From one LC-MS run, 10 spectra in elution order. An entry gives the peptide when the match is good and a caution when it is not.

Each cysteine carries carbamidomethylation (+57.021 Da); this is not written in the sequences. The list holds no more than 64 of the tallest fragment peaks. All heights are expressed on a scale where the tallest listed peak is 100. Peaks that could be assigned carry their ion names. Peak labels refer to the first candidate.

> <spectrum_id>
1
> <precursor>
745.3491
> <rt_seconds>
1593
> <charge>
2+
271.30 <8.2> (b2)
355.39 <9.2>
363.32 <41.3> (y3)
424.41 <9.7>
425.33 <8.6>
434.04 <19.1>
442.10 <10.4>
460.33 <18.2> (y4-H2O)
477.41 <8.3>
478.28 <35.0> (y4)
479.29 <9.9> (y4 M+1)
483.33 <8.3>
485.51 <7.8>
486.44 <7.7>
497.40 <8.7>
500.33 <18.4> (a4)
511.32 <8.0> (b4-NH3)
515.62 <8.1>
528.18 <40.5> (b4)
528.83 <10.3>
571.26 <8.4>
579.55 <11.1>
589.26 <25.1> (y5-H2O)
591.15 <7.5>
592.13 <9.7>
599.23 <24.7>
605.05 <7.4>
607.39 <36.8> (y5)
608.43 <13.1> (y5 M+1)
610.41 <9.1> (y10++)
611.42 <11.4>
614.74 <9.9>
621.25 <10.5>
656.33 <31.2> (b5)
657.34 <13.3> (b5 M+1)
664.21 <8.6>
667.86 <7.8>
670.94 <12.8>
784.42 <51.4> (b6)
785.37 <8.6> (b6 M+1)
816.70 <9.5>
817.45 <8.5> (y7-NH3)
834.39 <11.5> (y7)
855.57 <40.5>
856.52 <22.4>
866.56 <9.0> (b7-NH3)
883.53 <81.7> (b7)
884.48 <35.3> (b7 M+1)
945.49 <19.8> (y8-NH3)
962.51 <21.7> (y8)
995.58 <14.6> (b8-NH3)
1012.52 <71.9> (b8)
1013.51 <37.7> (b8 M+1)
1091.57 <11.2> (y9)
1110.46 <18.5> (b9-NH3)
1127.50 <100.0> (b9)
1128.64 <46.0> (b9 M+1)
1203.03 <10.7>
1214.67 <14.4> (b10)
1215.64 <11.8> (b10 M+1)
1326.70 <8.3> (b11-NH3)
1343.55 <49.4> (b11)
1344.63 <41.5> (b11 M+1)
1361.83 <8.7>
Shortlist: {"NRQEQQVEN(+0.98)SEK": "99%"}
Mods: deamidation on N9
Precursor mass error: +2.1 ppm
Bond coverage: 10 of 11
Protein: Uncharacterized protein (Bd2726, Q6MJP4)

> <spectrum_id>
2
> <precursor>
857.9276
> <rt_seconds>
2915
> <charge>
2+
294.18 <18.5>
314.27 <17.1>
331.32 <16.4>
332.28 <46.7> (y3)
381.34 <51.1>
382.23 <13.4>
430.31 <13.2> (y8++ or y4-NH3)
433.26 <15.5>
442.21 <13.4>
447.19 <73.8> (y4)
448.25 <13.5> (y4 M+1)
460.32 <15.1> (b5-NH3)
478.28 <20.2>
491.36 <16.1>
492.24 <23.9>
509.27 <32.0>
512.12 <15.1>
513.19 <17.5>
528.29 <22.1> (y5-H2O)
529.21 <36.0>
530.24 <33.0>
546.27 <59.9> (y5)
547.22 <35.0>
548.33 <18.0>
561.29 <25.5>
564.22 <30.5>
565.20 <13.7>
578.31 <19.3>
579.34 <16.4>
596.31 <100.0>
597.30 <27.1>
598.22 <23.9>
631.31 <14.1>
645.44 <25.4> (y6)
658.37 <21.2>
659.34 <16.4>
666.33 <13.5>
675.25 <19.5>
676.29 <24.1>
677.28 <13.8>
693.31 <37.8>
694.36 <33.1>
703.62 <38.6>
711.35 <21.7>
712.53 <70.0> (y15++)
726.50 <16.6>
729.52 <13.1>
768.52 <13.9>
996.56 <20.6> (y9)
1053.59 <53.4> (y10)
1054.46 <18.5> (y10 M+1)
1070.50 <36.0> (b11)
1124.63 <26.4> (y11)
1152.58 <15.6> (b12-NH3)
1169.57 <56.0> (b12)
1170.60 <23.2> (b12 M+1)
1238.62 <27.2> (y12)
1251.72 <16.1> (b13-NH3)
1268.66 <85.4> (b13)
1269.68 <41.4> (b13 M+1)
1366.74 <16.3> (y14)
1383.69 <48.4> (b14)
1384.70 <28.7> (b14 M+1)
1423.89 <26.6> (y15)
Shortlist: {"YQGGANAGHTLVVN(+0.98)GQK": "95%"}
Mods: deamidation on N14
Precursor mass error: -1.6 ppm
Bond coverage: 10 of 16
Protein: Adenylosuccinate synthetase (purA, Q6MN06)

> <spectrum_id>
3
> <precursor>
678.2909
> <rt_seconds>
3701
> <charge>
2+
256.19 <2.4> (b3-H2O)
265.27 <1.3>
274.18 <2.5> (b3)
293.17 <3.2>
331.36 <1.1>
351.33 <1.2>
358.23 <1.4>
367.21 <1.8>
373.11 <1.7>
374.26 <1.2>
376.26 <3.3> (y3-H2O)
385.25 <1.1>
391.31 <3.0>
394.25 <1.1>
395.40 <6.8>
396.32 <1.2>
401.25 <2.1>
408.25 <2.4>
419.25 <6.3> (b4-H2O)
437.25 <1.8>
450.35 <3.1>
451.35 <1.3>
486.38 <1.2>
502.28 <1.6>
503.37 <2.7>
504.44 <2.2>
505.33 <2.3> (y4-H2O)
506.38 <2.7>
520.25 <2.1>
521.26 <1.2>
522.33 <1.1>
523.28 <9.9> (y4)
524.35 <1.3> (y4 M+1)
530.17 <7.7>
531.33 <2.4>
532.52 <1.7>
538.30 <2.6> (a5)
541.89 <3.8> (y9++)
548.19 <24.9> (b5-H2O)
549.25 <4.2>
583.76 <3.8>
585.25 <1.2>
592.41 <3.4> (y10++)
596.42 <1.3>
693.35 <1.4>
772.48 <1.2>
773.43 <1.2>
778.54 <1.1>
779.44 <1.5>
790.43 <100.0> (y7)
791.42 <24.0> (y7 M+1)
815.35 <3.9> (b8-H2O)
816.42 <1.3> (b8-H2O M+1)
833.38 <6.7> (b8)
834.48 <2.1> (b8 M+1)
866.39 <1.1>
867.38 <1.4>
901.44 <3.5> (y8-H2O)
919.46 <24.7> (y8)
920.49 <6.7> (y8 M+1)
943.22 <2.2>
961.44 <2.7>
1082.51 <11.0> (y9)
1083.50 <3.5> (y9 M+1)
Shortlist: {"DGTYEPAVQ(+0.98)SCK": "95%"}
Mods: deamidation on Q9
Precursor mass error: -2.8 ppm
Bond coverage: 5 of 11
Protein: O-linked GlcNAc transferase (B9G79_00515, A0A1Z3N3U7)

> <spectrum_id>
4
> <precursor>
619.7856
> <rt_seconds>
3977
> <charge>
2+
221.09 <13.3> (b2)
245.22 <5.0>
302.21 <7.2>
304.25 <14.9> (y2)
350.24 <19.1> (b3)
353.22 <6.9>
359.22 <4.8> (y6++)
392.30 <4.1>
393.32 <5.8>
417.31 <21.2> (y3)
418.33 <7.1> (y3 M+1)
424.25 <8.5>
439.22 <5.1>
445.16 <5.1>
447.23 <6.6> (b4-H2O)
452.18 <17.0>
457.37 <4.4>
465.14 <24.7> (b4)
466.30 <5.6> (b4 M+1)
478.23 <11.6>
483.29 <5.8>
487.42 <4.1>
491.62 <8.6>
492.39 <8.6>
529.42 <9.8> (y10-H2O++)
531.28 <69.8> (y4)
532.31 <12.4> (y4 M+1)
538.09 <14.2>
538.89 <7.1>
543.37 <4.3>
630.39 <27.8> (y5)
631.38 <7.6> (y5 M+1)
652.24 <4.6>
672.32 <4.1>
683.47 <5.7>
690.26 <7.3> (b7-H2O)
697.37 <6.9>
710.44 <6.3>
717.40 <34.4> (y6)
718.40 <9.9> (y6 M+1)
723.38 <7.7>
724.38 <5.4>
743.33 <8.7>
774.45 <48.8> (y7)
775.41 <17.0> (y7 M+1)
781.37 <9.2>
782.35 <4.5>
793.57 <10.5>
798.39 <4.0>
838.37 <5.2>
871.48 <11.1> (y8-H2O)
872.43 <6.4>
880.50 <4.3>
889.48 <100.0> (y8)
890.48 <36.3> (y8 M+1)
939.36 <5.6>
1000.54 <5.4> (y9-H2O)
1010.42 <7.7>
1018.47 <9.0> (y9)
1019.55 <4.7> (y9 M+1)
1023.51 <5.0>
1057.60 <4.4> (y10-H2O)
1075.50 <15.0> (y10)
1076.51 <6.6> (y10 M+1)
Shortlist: {"YGEN(+0.98)GSVNLER": "99%"}
Mods: deamidation on N4
Precursor mass error: -0.7 ppm
Bond coverage: 9 of 10
Protein: Uncharacterized protein (Bd3697, Q6MH60)

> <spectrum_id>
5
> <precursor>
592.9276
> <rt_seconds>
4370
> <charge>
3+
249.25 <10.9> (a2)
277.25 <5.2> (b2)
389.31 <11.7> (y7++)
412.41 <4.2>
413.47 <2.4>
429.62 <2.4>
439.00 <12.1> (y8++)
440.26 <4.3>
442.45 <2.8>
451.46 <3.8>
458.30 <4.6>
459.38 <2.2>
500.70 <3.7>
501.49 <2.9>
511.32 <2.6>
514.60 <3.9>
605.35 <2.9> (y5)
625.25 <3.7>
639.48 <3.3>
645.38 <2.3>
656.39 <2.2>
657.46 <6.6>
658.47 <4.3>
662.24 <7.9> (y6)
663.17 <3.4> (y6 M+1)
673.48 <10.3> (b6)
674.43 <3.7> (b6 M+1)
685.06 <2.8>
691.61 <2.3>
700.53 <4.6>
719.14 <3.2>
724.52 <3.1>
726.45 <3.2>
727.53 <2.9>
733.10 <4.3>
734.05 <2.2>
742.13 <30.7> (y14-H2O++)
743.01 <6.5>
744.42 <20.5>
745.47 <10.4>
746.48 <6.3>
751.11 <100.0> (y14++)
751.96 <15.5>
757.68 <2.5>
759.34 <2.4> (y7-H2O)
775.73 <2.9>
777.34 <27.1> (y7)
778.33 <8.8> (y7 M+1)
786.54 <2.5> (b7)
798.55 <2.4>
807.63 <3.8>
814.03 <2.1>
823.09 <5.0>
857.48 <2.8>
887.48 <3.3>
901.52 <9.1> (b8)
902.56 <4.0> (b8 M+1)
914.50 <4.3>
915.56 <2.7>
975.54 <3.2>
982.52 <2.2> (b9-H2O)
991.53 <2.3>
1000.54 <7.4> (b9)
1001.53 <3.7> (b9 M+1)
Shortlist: {"YITGHTLDVN(+0.98)GGM(+15.99)HMN": "70%", "YITGHTLDVN(+0.98)GGMHM(+15.99)N": "30%"}

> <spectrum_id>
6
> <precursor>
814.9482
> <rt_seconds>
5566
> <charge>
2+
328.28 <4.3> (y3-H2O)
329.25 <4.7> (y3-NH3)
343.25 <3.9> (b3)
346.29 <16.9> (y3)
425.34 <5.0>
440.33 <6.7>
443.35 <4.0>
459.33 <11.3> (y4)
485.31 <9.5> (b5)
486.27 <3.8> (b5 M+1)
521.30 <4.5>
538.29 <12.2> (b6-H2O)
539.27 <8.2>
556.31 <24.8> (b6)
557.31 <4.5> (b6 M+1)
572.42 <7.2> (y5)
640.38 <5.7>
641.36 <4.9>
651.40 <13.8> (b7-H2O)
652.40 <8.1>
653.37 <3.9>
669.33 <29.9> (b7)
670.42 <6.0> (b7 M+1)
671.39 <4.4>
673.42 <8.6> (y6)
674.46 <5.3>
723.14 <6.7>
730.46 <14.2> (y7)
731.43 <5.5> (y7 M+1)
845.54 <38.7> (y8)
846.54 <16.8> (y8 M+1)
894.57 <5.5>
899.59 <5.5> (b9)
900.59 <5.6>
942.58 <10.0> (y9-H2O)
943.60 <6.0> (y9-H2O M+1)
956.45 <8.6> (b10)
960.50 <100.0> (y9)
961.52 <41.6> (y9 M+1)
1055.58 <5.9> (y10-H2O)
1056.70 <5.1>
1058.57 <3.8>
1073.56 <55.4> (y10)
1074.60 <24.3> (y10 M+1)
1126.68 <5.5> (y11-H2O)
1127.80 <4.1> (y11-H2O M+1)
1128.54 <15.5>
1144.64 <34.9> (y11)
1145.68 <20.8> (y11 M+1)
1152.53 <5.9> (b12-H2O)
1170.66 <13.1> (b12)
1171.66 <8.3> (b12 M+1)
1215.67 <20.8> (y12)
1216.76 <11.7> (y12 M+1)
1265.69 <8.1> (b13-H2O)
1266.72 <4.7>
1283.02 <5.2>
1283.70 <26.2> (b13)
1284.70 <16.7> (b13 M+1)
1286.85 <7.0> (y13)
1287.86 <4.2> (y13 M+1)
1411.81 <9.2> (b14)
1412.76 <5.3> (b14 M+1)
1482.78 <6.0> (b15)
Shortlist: {"ITQAAAIDN(+0.98)GTLIQAK": "99%"}
Mods: deamidation on N9
Precursor mass error: +2.3 ppm
Bond coverage: 13 of 15
Protein: phosphatidylserine decarboxylase (B9G79_09780, A0A1Z3N8P4)

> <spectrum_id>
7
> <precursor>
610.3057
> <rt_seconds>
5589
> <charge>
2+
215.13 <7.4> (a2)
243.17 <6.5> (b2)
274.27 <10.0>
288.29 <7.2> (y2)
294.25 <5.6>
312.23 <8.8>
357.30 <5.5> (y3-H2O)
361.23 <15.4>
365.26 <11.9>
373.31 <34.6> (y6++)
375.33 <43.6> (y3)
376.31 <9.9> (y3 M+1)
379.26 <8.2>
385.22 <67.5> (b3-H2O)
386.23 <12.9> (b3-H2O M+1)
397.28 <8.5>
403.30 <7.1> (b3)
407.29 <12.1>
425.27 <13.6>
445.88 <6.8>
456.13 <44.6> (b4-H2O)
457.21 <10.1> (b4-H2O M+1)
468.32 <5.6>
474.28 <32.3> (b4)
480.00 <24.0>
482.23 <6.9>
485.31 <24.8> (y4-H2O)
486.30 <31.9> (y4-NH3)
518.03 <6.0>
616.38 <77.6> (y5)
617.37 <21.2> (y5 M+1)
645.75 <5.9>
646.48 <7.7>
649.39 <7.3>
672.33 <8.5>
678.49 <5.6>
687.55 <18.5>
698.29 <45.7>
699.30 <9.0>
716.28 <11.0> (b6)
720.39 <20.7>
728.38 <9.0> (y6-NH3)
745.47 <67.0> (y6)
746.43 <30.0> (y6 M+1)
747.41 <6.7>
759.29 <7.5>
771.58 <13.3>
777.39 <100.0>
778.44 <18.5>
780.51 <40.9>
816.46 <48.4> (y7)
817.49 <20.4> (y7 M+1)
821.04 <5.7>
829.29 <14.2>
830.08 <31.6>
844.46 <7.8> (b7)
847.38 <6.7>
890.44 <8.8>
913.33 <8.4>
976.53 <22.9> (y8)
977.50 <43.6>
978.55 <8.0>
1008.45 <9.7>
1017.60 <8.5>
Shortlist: {"ELCAEIQSLR selected as M+1": "90%", "EISIGDMTPTR": "5%"}
Mods: only the fixed ones
Bond coverage: 7 of 9

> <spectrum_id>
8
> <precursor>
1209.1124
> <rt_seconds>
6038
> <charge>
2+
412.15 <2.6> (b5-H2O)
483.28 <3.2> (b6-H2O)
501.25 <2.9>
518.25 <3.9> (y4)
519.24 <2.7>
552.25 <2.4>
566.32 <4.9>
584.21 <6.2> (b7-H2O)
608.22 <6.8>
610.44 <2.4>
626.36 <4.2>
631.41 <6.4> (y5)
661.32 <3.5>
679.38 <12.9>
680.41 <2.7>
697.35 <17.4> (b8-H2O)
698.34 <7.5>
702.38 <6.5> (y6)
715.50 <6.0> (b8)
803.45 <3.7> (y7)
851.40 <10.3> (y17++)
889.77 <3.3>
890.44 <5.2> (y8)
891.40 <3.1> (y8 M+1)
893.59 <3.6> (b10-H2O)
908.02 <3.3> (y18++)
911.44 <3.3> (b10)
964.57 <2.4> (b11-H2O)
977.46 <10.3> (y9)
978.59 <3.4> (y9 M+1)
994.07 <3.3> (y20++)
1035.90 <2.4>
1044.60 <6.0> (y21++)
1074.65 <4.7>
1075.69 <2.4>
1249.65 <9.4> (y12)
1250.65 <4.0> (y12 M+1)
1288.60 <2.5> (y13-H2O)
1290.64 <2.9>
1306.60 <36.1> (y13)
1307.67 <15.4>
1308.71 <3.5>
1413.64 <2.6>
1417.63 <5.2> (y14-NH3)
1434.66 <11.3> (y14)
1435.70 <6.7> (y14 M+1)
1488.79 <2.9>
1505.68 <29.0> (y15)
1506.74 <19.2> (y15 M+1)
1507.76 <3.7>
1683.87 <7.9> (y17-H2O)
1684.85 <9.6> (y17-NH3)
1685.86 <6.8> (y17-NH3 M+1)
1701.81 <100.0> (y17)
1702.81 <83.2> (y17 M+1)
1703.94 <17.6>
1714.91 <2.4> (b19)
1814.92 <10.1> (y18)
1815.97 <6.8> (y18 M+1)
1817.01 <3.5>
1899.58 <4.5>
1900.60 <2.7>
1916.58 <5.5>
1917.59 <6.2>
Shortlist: {"ASGLTATLPVAQGGTNSSTALNDNR selected as M+1": "99%"}
Mods: none
Bond coverage: 14 of 24
Protein: Peptidase S74 domain-containing protein (B9G79_14930, A0A1Z3NBE7)

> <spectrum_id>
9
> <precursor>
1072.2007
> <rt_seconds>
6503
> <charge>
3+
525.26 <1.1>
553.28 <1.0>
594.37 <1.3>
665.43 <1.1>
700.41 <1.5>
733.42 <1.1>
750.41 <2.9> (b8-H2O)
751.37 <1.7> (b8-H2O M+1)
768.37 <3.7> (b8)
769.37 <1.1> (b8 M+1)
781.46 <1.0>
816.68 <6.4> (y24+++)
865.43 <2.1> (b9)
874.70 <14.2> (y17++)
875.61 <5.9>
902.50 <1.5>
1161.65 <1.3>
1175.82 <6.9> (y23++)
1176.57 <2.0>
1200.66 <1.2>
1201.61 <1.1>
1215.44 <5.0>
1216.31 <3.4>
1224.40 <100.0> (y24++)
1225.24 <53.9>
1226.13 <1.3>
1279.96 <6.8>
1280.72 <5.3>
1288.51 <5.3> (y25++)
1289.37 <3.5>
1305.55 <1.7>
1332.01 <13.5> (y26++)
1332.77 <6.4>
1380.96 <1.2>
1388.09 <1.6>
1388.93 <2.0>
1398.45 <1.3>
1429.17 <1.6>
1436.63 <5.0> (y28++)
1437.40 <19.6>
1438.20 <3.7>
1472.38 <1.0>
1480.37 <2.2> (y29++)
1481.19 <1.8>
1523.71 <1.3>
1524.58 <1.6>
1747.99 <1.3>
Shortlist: {"PASSPISQPPVFSGDGGGGYRPQPPPPPMPSR": "90%"}
Mods: none
Precursor mass error: +4.3 ppm
Bond coverage: 7 of 31
Protein: Hydrolase (B9G79_13710, A0A1Z3NAR1)

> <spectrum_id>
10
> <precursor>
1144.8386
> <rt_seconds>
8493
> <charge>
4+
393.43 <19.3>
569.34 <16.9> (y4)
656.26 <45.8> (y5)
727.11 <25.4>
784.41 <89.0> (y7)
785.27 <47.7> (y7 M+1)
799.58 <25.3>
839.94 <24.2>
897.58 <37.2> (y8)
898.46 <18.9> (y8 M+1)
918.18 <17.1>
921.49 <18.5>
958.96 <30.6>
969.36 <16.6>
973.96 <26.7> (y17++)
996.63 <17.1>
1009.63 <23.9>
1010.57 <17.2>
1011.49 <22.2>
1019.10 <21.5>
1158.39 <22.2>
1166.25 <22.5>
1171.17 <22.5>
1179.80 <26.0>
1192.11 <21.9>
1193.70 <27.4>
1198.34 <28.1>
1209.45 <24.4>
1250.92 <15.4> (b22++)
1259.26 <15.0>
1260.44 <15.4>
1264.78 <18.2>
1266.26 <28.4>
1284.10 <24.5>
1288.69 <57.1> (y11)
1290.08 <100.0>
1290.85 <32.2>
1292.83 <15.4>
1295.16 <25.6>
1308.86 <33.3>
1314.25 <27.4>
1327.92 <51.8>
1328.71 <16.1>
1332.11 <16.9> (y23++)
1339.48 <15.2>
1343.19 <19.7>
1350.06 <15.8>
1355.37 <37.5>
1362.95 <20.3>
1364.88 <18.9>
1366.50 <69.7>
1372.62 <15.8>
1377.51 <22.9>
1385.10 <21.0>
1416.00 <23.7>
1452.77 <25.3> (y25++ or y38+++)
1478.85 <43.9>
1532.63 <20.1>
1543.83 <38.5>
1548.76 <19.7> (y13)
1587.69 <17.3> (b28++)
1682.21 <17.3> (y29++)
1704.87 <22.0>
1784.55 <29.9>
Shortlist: {"AFNFDGEFNVANRGMIEFVEVLKLDVAFLYDLLGASQEHR selected as M+2": "35%", "AFNFDGEFNVAN(+0.98)RGMIEFVEVLKLDVAFLYDLLGASQEHR selected as M+1": "20%", "AFN(+0.98)FDGEFNVANRGMIEFVEVLKLDVAFLYDLLGASQEHR selected as M+1": "15%", "AFNFDGEFN(+0.98)VANRGMIEFVEVLKLDVAFLYDLLGASQEHR selected as M+1": "15%"}

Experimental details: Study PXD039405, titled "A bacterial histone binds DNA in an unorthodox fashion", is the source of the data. Recorded for this sample: organism: Bdellovibrio bacteriovorus; material: cells; extract: sucrose gradient top fraction (soluble cytosolic proteins); method: LTQ Orbitrap Velos, CID, 120 min stepped gradient. Enzyme: trypsin. Note that fragmentation was by CID. Fragments were measured at unit resolution, so match them within 0.5 m/z.